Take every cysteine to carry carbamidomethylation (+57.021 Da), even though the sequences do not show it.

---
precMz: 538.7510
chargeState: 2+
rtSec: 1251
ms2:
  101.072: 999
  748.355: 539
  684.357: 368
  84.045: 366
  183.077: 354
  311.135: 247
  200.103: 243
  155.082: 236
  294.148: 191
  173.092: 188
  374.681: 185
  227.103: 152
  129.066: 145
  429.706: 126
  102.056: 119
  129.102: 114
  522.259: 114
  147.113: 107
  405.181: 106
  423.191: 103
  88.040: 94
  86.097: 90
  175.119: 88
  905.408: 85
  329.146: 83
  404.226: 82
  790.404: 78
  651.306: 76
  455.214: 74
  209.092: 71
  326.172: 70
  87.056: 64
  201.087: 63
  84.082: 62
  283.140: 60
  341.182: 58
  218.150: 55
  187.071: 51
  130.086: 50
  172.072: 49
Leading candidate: EAQPEVEM[Oxidation]K
Estimated confidence: almost certain, 99%
Modifications: oxidation on M8
Formula: C44H73N11O18S
Theoretical neutral mass: 1075.4856 Da
Share of listed intensity explained: 81%
Protein match: Trigger factor (tig, A1B0F4)
Order not fixed by the main ion series: E1-A2
Peak annotations:
- y1, 147.11
- y2, 294.15
- y3, 423.19
- y4, 522.26
- y5, 651.31
- y6, 748.36
- y6^2, 374.68
- b2, 201.09
- b3, 329.15
- y1-18, 129.10
- y1-17, 130.09
- y3-18, 405.18
- y6-64, 684.36
- y7-18^2, 429.71
- b2-18, 183.08
- b3-18, 311.14
- a1, 102.06
- a2, 173.09
- internal AQ, 200.10
- internal PE-18, 209.09
- internal PE, 227.10
- internal PEV, 326.17
- internal PEVE, 455.21
- immonium E-18, 84.05
- immonium K-17, 84.08
- immonium Q, 101.07

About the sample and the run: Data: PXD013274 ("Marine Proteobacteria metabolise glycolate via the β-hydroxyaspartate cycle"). The material is from Paracoccus denitrificans PD1222. Mid-exponential cells in minimal medium with succinate or glycolate; SDS lysis with heat and sonication, TCEP reduction, iodoacetamide alkylation, SP3 cleanup, trypsin digestion, C18 desalting; LC-MS/MS on Q Exactive. Experimental condition: strain: PD1222; material: cells; time: mid-exponential phase; extract: SDS lysate, tryptic peptides (SP3). Digestion protease: trypsin. MS/MS acquired on Q Exactive.